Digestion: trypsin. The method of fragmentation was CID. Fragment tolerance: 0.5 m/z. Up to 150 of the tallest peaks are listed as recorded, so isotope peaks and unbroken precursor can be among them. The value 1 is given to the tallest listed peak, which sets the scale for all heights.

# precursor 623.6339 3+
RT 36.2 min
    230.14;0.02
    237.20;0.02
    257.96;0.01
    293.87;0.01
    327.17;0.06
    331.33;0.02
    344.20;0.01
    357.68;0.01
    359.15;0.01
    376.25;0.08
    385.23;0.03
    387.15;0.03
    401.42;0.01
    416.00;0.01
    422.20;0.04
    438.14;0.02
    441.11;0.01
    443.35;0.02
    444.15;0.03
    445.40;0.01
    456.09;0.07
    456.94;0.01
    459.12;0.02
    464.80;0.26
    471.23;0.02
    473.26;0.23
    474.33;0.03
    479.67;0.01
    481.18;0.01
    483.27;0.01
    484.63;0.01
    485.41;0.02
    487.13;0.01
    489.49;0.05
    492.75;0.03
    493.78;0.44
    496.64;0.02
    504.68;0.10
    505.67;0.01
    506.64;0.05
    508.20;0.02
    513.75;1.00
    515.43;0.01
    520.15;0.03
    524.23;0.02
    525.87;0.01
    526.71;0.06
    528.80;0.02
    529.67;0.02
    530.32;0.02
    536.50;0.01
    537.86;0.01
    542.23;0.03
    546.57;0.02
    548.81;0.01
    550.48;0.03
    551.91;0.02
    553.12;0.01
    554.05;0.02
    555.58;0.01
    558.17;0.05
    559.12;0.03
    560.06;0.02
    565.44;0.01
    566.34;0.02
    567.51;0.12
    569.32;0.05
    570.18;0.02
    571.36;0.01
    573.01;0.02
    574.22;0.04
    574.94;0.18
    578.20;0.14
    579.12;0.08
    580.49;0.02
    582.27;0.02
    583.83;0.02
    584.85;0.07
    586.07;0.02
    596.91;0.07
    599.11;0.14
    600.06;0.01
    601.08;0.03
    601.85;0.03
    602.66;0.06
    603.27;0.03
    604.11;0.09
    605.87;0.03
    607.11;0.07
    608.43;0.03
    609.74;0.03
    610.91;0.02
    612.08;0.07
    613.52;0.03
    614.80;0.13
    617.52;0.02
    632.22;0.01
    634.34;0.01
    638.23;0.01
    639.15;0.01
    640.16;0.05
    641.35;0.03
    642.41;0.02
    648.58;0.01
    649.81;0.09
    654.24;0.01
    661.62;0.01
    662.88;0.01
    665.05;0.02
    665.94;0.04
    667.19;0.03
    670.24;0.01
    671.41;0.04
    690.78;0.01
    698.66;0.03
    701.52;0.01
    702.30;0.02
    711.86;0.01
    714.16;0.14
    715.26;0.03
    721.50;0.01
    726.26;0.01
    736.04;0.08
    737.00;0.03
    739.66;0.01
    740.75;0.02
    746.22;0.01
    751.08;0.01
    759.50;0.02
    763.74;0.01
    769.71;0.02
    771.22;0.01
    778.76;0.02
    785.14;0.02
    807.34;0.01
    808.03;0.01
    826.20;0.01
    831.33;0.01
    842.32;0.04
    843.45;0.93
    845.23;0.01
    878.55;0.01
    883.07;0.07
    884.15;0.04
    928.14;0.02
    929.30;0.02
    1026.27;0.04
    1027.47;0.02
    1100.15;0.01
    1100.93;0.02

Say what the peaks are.
y6^2 = 513.75, b5 = 843.45, y6-98^2 = 464.80, b2 or y2 = 473.26, y7^2 = 578.20, y6-18^2 = 504.68, b9-98^2 or y9-98^2 = 649.81, y1 = 376.25, y4-98 = 671.41

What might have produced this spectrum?
(+229.16)-NELQEPC(+57.02)ES(+79.97)PK(+229.16)
How sure: very strong

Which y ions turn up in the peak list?
y1, y6 and y7.